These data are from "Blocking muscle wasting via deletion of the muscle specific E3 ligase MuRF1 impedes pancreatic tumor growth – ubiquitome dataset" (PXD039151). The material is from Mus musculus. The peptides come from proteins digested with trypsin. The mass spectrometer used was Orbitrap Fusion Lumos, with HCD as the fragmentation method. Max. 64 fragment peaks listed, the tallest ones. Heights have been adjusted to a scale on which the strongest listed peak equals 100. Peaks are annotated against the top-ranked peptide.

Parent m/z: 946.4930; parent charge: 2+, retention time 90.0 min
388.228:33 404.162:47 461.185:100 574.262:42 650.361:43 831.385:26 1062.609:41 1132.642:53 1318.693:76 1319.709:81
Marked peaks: 388.228 (y4), 404.162 (b3), 461.185 (b4), 574.262 (b5), 650.361 (y6), 831.385 (b8), 1132.642 (y11), 1318.693 (y13)
Potential peptides:
* C[Pyro-carbamidomethyl]LFGLGEALNAIYVVGGR [toss-up, 40%]